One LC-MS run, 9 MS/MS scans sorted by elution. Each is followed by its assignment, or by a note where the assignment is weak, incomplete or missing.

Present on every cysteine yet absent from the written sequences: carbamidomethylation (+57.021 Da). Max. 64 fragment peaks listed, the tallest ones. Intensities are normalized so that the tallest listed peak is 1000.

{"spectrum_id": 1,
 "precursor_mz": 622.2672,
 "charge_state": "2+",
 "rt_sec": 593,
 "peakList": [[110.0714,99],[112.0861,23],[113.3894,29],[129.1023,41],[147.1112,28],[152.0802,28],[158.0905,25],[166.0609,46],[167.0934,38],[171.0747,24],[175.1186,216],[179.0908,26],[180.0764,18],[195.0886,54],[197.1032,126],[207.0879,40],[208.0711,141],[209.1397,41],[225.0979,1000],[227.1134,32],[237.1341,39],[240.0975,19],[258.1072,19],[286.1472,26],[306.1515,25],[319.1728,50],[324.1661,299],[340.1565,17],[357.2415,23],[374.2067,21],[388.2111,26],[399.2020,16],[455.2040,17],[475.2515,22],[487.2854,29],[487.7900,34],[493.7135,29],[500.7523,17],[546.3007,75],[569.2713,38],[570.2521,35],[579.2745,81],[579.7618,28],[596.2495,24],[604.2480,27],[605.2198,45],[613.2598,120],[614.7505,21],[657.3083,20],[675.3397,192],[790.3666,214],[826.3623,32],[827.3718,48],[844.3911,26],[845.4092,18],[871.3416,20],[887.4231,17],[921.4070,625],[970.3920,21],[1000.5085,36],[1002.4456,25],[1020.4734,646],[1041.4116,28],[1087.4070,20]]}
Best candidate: unknown

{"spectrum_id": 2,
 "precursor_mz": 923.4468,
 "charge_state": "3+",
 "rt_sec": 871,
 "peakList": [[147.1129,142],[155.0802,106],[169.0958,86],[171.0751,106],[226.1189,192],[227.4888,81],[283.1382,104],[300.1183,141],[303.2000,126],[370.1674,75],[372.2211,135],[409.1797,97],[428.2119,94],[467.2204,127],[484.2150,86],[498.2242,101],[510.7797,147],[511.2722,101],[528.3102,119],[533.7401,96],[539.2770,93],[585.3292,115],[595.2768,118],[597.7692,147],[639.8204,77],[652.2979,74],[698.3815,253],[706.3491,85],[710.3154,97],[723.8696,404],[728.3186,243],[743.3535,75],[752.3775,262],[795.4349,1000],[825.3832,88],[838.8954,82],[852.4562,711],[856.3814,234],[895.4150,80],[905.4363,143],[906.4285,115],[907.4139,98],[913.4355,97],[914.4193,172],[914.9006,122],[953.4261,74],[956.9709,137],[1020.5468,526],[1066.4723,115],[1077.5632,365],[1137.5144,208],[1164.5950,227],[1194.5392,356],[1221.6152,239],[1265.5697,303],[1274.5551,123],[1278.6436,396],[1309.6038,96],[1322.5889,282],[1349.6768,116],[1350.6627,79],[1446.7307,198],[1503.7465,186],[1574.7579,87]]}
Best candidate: GAP(ox)GEKGEGGPP(ox)GAAGPAGGSGPAGPP(ox)GPQGVK
How sure: 35%
Ion assignments:
147.1129 y1
155.0802 int(GP)
169.0958 int(PA)
171.0751 int(P(ox)G)
226.1189 int(PQ)
283.1382 int(GPQ)
300.1183 int(P(ox)GE)
303.2000 y3
370.1674 int(P(ox)GAAG)
428.2119 int(P(ox)GEK)
467.2204 int(PP(ox)GAAG)
510.7797 y11^2
528.3102 y5
533.7401 b12^2
585.3292 y6
595.2768 b7-H2O
597.7692 b14^2
639.8204 y15^2
698.3815 y7
710.3154 b17^2
723.8696 y17^2
752.3775 y18^2
795.4349 y8
852.4562 y9
856.3814 b10
914.4193 b23-H2O^2
914.9006 b23-NH3^2
953.4261 b11
956.9709 y23^2
1020.5468 y11
1066.4723 b12
1077.5632 y12
1164.5950 y13
1194.5392 b14
1221.6152 y14
1265.5697 b15
1278.6436 y15
1322.5889 b16
1349.6768 y16
1446.7307 y17
1503.7465 y18

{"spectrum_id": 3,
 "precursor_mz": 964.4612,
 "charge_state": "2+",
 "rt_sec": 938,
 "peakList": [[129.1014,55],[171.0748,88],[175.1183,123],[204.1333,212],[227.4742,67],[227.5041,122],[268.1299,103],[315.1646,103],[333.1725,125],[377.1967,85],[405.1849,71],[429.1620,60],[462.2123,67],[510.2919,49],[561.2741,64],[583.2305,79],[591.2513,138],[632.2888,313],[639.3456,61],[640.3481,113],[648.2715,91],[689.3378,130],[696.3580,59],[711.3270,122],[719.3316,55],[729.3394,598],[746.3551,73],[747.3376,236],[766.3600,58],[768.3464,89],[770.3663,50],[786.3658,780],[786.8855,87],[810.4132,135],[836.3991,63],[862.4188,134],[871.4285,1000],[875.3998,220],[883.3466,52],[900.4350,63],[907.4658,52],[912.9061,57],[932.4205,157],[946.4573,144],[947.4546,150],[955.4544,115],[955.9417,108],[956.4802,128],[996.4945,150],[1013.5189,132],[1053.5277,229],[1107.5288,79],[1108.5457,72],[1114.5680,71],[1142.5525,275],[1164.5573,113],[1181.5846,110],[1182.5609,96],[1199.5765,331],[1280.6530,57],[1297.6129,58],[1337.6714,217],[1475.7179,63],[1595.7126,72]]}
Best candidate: GEP(ox)GPHGVQGPIGPP(ox)GEEGK
How sure: 70%
Ion assignments:
129.1014 y1-H2O
171.0748 int(P(ox)G)
204.1333 y2
268.1299 int(P(ox)GP)
315.1646 y3-H2O
333.1725 y3
405.1849 int(P(ox)GPH)
429.1620 int(P(ox)GEE)
462.2123 y4
561.2741 int(P(ox)GPHGV)
583.2305 int(PP(ox)GEEG)
591.2513 b6
632.2888 y6
648.2715 b7
711.3270 y7-H2O
729.3394 y7
747.3376 b8
768.3464 y8-H2O
786.3658 y8
862.4188 y18-H2O^2
871.4285 y18^2
875.3998 b9
932.4205 b10
955.4544 parent-H2O^2
955.9417 parent-NH3^2
996.4945 y10
1053.5277 y11
1114.5680 a12
1142.5525 b12
1164.5573 y12-NH3
1181.5846 y12
1182.5609 b13-NH3
1199.5765 b13
1280.6530 y13
1337.6714 y14

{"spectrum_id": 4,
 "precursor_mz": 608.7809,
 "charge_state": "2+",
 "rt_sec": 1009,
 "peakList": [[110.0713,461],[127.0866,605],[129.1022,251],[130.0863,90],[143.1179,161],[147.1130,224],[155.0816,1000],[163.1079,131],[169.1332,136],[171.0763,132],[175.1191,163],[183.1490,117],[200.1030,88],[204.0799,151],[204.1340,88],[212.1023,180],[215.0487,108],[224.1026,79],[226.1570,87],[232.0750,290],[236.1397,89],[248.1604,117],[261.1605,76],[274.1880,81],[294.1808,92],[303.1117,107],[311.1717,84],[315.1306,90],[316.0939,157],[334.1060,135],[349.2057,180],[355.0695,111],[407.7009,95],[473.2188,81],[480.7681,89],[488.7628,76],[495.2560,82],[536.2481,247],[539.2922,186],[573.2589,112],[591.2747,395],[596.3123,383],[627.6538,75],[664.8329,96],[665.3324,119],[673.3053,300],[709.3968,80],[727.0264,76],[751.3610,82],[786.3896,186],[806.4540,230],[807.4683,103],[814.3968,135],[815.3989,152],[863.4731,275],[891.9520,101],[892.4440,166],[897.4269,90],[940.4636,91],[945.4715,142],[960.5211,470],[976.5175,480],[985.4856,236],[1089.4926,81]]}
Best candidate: ACAQLHGNSMK
How sure: 99%
Ion assignments:
110.0713 immonium H
129.1022 y1-H2O
130.0863 y1-NH3
147.1130 y1
204.0799 a2
232.0750 b2
303.1117 b3
473.2188 int(CAQL)
536.2481 y5
573.2589 y10^2
673.3053 y6
786.3896 y7
897.4269 y8-NH3
985.4856 y9

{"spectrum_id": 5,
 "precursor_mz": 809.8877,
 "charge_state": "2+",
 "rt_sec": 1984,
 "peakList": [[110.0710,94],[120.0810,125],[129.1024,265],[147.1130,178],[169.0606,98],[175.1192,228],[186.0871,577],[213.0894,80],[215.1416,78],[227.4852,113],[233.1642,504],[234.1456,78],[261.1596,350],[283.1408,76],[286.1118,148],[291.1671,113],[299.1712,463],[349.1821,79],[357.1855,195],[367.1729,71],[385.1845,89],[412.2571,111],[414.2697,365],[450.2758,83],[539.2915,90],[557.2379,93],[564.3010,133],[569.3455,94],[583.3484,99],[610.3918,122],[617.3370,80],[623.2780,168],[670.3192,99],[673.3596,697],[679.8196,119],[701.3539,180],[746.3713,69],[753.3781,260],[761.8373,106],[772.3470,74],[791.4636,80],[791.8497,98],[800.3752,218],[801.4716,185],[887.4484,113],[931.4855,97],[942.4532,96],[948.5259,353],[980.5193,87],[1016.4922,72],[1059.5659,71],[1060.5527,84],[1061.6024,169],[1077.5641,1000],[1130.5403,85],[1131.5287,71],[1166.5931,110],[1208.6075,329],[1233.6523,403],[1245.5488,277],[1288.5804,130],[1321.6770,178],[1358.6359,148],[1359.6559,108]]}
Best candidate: IFIN(deam)NEWHSSVSGK
How sure: 75%
Close rivals: IFINN(deam)EWHSSVSGK, 15%
The fragments leave the site open.
Ion assignments, taking the likeliest candidate:
110.0710 immonium H
120.0810 immonium F
129.1024 y1-H2O
147.1130 y1
233.1642 a2
261.1596 b2
291.1671 y3
564.3010 y6
623.2780 y11^2
679.8196 y12^2
701.3539 y7
887.4484 y8
1016.4922 y9
1130.5403 y10
1245.5488 y11
1358.6359 y12

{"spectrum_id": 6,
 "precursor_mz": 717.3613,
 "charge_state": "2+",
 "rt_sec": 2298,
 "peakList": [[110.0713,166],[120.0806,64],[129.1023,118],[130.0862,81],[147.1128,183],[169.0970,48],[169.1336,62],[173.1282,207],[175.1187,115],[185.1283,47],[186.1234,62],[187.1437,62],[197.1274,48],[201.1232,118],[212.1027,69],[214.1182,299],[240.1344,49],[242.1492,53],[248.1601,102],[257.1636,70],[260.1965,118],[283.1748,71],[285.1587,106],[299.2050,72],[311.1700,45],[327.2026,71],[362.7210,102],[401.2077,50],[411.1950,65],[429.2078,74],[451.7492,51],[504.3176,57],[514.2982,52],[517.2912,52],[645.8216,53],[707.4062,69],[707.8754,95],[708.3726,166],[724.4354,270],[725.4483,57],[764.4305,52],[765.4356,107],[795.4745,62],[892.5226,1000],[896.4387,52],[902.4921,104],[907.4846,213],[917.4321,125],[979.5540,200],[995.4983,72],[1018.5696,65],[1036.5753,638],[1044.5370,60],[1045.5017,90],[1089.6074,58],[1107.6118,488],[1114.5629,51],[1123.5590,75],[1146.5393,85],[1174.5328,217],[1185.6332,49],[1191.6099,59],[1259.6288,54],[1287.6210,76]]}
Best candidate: GGPVQVLEDQELK with a sodium ion in place of a proton (+21.982 Da) (unlocalised)
How sure: 90%
Ion assignments:
129.1023 y1-H2O
130.0862 y1-NH3
147.1128 y1
212.1027 b3
260.1965 y2
283.1748 a4
311.1700 b4
517.2912 y4
896.4387 y7
917.4321 b9
995.4983 y8
1045.5017 b10
1123.5590 y9
1146.5393 a11
1174.5328 b11
1259.6288 a12
1287.6210 b12

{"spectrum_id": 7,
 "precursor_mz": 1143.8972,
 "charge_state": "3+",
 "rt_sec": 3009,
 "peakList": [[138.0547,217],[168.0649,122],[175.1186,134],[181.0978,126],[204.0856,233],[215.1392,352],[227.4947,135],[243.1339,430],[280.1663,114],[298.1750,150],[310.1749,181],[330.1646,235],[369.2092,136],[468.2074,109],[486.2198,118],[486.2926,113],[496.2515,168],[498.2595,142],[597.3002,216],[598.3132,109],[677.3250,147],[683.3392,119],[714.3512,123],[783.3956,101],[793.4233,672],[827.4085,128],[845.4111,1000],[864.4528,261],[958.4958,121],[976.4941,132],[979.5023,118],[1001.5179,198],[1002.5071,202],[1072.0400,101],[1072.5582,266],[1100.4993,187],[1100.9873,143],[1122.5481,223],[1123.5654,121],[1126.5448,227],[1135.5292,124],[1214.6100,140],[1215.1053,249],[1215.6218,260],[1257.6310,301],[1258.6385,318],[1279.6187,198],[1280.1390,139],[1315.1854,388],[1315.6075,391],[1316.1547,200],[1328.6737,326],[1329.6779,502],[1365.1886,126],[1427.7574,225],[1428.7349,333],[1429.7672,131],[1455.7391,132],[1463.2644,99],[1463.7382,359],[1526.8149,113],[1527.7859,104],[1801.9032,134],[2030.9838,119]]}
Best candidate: IESSSPTVAEGQTLDLN(deam)CVVAGQAHAPVTWYK
How sure: 90%
Ion assignments:
215.1392 a2
243.1339 b2
280.1663 int(PTV-H2O)
298.1750 int(PTV)
310.1749 y2
330.1646 b3
486.2198 b5-H2O
496.2515 y3
597.3002 y4
783.3956 b8-H2O
793.4233 y6
864.4528 y7
1001.5179 y8
1072.0400 y19^2
1072.5582 y9
1122.5481 y20^2
1215.1053 y22^2
1257.6310 y11
1258.6385 y11 13C
1279.6187 y23^2
1328.6737 y12
1329.6779 y12 13C
1427.7574 y13
1463.7382 y27^2
1526.8149 y14
1801.9032 y16

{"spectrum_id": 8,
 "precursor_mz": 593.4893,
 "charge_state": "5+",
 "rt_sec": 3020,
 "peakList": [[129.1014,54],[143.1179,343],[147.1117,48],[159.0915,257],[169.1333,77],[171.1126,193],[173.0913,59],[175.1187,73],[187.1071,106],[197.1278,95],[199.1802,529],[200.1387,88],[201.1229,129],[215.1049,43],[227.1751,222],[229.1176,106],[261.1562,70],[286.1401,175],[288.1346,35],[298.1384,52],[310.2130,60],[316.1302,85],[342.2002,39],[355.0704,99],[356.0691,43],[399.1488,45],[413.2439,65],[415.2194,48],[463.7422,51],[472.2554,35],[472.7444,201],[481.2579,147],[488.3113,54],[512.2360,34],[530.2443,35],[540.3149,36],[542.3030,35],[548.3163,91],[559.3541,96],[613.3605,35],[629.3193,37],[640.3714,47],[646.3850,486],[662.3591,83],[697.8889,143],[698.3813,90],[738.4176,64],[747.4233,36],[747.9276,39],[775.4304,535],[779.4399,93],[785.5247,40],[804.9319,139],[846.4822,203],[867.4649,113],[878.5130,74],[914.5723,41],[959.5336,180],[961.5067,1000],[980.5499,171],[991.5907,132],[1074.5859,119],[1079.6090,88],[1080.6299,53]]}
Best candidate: unknown

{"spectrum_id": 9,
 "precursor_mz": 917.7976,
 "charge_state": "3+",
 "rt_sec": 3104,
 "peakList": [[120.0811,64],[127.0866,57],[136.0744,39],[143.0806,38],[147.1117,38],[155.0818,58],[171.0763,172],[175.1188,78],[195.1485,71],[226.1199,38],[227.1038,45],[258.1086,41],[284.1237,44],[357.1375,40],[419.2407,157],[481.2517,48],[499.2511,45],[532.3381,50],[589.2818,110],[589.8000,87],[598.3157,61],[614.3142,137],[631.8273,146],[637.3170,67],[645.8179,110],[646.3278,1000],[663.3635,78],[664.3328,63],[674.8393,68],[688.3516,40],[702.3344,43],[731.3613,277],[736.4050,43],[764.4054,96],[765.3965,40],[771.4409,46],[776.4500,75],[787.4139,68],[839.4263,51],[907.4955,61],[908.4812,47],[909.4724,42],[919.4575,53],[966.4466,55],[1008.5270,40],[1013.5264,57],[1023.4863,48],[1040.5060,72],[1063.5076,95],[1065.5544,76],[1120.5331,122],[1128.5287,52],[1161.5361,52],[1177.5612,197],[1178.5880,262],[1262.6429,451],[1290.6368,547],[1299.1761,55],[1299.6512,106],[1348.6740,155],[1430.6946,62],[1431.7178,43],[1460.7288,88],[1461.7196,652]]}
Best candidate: GPP(ox)GRP(ox)GLP(ox)GADGLP(ox)GP(ox)P(ox)GTMLMLPFR
How sure: 60%
Close rivals: GP(ox)PGRP(ox)GLP(ox)GADGLP(ox)GP(ox)P(ox)GTMLMLPFR, 10%
The fragments leave the site open.
Ion assignments, taking the likeliest candidate:
120.0811 immonium F
127.0866 a2
143.0806 int(P(ox)G-CO)
155.0818 b2
171.0763 int(P(ox)G)
175.1188 y1
227.1038 int(P(ox)P(ox))
284.1237 int(P(ox)GP(ox))
357.1375 int(P(ox)GAD)
419.2407 y3
481.2517 b5
589.2818 b13^2
589.8000 y10^2
637.3170 b14-NH3^2
645.8179 b14^2
646.3278 y11^2
663.3635 y5
674.8393 y12^2
731.3613 y13^2
736.4050 a8
764.4054 b8
776.4500 y6
907.4955 y7
1008.5270 y8
1065.5544 y9
1120.5331 b12
1177.5612 b13
1178.5880 y10
1262.6429 a14
1290.6368 b14
1348.6740 y12
1460.7288 b16
1461.7196 y13

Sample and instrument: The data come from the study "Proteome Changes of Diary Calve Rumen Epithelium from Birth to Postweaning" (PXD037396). The sample was prepared from Bos taurus. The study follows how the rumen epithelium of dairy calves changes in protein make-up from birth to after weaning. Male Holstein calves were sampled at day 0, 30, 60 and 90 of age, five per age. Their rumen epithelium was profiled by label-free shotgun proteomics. Recorded for this sample: strain: Holstein; material: rumen epithelium. Proteins were digested with trypsin. The spectra come from Q Exactive HF, and fragmentation was by HCD.